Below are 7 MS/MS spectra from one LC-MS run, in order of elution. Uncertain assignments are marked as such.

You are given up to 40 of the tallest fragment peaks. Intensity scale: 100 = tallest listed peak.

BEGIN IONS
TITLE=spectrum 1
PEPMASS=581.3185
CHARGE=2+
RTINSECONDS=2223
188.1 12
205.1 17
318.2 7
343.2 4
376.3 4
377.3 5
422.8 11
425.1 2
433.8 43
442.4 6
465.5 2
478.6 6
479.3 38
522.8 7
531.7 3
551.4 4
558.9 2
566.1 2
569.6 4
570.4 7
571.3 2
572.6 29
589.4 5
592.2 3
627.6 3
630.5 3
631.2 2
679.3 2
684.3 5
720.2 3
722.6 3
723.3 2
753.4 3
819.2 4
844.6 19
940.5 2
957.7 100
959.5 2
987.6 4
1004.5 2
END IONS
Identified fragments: y1 +W at 205.1 | y2 +L at 318.2 | y4 +NC(cam) at 592.2 | y5 +Q at 720.2 | b1 +(tmt)-L at 343.2 | b2 +V at 442.4 | b3 +Q at 570.4 | b4 +N at 684.3 | b5 +C(cam) at 844.6 | b6 +L at 957.7 | y1-NH3 at 188.1 | b6-NH3 at 940.5 | precursor-H2O++ at 572.6 | b3 iso1 at 571.3
Best hit: (tmt)-LVQNC(cam)LW
Reliability: 99%
PTMs: a TMT 6/10/11-plex tag on the N-terminus and carbamidomethylation on C5
Bond coverage: 6 of 6
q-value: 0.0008
Measured neutral mass: 1160.622 Da

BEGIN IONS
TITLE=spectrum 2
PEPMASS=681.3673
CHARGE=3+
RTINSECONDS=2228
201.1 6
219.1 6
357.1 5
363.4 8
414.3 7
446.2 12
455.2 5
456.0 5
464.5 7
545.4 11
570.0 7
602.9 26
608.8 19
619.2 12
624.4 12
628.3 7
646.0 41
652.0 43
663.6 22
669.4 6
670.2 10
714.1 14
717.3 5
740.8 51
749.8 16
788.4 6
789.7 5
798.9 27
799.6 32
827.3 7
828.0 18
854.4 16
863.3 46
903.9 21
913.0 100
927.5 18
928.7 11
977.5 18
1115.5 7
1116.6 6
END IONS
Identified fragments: y2 +EA at 219.1 | y5 +GAV at 446.2 | y6 +V at 545.4 | y8 +TA at 717.3 | y9 +A at 788.4 | y12 +PTE at 1115.5 | b2 +(tmt)-LA at 414.3 | b4 +PI at 624.4 | b5++ +T at 363.4 | b7 +SD at 927.5 | b11++ at 663.6 | b12++ +T at 714.1 | b13++ +A at 749.8 | b14++ +V at 798.9 | b16++ +GA at 863.3 | y2-H2O at 201.1 | b10-H2O++ at 619.2 | b13-H2O++ at 740.8 | b16-H2O++ or b16-NH3++ at 854.4 | b17-H2O++ or b17-NH3++ at 903.9 | b7 iso1 at 928.7 | y12 iso1 at 1116.6
Best hit: (tmt)-LAPITSDPTEATAVGAVEA
Reliability: 90%
PTMs: a TMT 6/10/11-plex tag on the N-terminus
Bond coverage: 11 of 18
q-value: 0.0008
Organism: Homo sapiens
Measured neutral mass: 2041.080 Da

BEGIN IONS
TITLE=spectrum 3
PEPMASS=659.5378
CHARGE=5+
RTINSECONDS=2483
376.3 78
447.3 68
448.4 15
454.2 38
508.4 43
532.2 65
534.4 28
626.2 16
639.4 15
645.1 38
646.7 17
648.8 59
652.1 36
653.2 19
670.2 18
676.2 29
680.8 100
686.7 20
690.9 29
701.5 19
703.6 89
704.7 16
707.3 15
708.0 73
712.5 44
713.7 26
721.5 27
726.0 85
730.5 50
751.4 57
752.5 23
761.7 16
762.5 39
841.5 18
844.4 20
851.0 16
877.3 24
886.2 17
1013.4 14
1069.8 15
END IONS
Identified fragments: y1 +K(tmt) at 376.3 | y2 +A at 447.3 | y3 +S at 534.4 | y14++ at 886.2 | b9++ at 645.1 | b10++ +A at 680.8 | b16++ at 1013.4 | b17++ +L at 1069.8 | y13-H2O++ at 841.5 | y2 iso1 at 448.4
Best hit: (tmt)-RAVEFQEAQAYADDNSLLFMETSAK(tmt) picked at isotope +1
Reliability: 80%
Not ruled out: something else 20%
Measured neutral mass: 3292.653 Da (M+1 peak)

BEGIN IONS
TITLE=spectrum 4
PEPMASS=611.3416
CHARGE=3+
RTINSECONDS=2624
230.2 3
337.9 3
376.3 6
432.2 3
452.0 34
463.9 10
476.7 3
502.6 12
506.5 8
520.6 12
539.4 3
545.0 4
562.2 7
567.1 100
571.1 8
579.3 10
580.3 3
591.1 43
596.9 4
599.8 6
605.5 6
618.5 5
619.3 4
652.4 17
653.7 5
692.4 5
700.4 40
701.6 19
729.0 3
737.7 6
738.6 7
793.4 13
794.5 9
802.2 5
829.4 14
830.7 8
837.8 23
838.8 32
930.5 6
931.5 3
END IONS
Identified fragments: y1 +K(tmt) at 376.3 | y2 +Y at 539.4 | y3 +L at 652.4 | y5++ +LD(na) at 452.0 | y7++ +TE at 567.1 | y10++ +LLD at 737.7 | b4 at 700.4 | b6 +TE at 930.5 | b8++ +LD(na) at 591.1 | precursor-H2O+++ at 605.5 | b4 iso1 at 701.6 | b6 iso1 at 931.5
Best hit: (tmt)-ELLDTELDLYK(tmt) with a sodium ion in place of a proton (+21.982 Da) (unlocalised)
Reliability: 90%
Organism: Homo sapiens
Measured neutral mass: 1831.003 Da

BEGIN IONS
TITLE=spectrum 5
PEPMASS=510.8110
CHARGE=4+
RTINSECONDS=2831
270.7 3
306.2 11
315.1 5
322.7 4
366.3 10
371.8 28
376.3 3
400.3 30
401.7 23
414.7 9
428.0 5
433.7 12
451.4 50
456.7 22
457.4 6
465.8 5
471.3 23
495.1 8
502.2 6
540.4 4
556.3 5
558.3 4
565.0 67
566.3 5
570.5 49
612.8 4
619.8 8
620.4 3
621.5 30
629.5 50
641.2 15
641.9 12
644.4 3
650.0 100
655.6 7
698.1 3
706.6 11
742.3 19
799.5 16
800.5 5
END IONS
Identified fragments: y1 +K(tmt) at 376.3 | y5 at 644.4 | y5++ at 322.7 | y6++ +S at 366.3 | y7++ +A at 401.7 | y8++ +V at 451.4 | y10++ +NL at 565.0 | y11++ +L at 621.5 | y12++ +G at 650.0 | y13++ +L at 706.6 | b2 +(tmt)-NL at 457.4 | b3 +T at 558.3 | b4 +A at 629.5 | b5++ +L at 371.8 | b6 +G at 799.5 | b9++ +LNL at 570.5 | b10++ +V at 619.8 | b11++ +A at 655.6 | b3-H2O at 540.4 | y14++ or b5 at 742.3 | b6 iso1 at 800.5
Best hit: (tmt)-NLTALGLNLVASGGT(-h2o)AK(tmt)
Reliability: 75%
Not ruled out: (tmt)-NLTALGLNLVAS(-h2o)GGTAK(tmt) 10%; something else 15%
Organism: Homo sapiens
Measured neutral mass: 2039.215 Da

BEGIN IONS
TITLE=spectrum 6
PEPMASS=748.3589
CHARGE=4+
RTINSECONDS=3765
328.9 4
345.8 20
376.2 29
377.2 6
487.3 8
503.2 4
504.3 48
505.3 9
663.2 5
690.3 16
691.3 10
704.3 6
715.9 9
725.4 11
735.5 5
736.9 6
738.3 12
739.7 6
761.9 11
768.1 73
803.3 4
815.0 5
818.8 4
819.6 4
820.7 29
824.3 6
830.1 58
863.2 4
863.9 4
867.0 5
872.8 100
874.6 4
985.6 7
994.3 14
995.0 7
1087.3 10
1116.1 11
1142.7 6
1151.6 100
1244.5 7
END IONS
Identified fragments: y1 +K(tmt) at 376.2 | y2 +Q at 504.3 | y3 +W at 690.3 | y3++ at 345.8 | y12++ at 872.8 | b4 at 704.3 | b5 +V at 803.3 | b16++ at 1087.3 | y2-NH3 at 487.3 | y14++ or b15++ at 994.3 | y1 iso1 at 377.2 | y2 iso1 at 505.3
Best hit: (tmt)-DYPVVSIEDPFDQDDWGAWQK(tmt) with a sodium ion in place of a proton (+21.982 Da); the site is not settled
Reliability: 90%
Organism: Homo sapiens
Measured neutral mass: 2989.406 Da

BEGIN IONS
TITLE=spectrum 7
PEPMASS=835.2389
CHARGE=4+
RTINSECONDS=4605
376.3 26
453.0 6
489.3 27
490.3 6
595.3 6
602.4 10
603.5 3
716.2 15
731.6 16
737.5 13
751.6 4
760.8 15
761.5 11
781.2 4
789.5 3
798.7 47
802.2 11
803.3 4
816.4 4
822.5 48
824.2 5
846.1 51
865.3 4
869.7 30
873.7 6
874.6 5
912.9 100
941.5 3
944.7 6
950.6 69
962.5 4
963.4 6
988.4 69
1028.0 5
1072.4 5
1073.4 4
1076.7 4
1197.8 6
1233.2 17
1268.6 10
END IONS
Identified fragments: y1 +K(tmt) at 376.3 | y2 +L at 489.3 | y3 +L at 602.4 | y4 +E at 731.6 | y6 +AA at 873.7 | y7 +A at 944.7 | b3 +(tmt)-SK(tmt)D at 789.5 | b4++ +D at 453.0 | b10++ at 751.6 | b13++ +AGV at 865.3 | b17+++ at 737.5 | b18+++ +A at 760.8 | b19+++ +L at 798.7 | b20++ +A at 1233.2 | b20+++ at 822.5 | b21++ +A at 1268.6 | b21+++ at 846.1 | b22+++ +A at 869.7 | b23+++ +E at 912.9 | b24+++ +L at 950.6 | b25+++ +L at 988.4 | a3 at 761.5 | y2 iso1 at 490.3 | y3 iso1 at 603.5
Best hit: (tmt)-SK(tmt)DDQVTVIGAGVTLHEALAAAELLK(tmt) picked at isotope +1
Reliability: 80%
Not ruled out: something else 20%
Measured neutral mass: 3336.926 Da (M+1 peak)

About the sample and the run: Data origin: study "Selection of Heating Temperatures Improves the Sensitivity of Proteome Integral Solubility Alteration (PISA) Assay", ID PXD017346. This sample is of Homo sapiens origin. Recorded for this sample: material: cell line lysate. The proteins had been digested by trypsin. Acquired on Orbitrap Fusion with CID. The fragment scans are low resolution (about ±0.5 m/z).